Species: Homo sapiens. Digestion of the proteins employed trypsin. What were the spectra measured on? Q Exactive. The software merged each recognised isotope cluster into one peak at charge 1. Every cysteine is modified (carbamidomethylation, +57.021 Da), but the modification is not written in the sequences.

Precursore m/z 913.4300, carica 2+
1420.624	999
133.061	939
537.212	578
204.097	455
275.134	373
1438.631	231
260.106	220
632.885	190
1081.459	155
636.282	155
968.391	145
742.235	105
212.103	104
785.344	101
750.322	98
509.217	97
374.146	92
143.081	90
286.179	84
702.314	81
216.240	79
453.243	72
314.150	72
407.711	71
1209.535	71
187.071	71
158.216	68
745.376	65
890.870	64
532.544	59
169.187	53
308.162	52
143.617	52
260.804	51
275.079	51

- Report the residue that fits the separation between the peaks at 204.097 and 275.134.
  Spacing 71.037 -> alanine (A), residue mass 71.037.

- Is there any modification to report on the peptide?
  The answer is yes: dioxidation on W7.

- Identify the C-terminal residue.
  Asparagine, symbol N.

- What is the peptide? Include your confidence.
  VCNYVNW(+31.99)IQQTIAAN
Probability correct: 0.90

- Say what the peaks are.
  133.06,y_1
143.08,internal-AA
187.07,y_2-17
204.10,y_2
260.11,b_2
275.08,internal-CN
275.13,y_3
374.15,b_3
509.22,a_4
537.21,b_4
636.28,b_5
745.38,y_7
750.32,b_6
968.39,b_7
1209.54,b_9
1420.62,b_11-18
1438.63,b_11

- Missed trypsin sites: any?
  No missed cleavages.

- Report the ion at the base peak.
  m/z: 1420.624 | Ion: b_11-18 | Description: the first 11 residues (VCNYVNWIQQT), charge 1+ after loss of water

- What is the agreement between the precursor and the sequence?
  Using the theoretical m/z of 913.4305, one obtains an error of -0.6 ppm.

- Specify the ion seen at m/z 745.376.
  You are looking at y_7 at m/z 745.376, which corresponds to the last 7 residues (QQTIAAN), charge 1+.